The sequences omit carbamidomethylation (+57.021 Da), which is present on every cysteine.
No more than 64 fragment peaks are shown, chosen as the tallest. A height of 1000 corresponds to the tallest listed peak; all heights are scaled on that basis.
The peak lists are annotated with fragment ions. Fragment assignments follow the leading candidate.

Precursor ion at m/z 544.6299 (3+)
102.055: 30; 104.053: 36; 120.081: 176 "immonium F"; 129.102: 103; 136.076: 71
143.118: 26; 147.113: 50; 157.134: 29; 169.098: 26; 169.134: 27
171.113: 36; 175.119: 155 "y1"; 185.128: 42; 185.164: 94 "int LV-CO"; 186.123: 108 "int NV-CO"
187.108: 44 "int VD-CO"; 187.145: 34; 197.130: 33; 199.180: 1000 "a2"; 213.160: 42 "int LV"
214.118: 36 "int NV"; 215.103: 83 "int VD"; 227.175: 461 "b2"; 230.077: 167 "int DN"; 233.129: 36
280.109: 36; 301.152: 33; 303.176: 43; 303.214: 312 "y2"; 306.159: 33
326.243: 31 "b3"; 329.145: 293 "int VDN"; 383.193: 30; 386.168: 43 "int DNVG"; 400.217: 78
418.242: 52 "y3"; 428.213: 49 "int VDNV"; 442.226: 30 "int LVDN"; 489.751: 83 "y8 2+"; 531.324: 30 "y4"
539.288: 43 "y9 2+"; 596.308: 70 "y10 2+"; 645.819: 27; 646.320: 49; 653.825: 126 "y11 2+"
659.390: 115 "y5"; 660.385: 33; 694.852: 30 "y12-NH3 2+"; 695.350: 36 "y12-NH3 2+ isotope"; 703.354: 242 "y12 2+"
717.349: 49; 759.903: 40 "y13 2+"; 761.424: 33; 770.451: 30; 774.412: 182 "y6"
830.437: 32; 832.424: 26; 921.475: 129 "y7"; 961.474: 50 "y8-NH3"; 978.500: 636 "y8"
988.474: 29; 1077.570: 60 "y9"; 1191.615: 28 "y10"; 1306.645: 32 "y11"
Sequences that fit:
  LLVDNVGFDQLDKR - almost certain
Modified residues: none
Chemical formula: C72H118N20O23
Calculated mass: 1630.8679 Da
Error: +0.0 ppm
Bond coverage: 13 of 13
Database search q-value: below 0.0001

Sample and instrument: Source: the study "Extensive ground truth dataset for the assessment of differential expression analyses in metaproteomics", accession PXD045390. Digested with trypsin. Spectra were acquired by HCD fragmentation; the instrument was Orbitrap Exploris 480.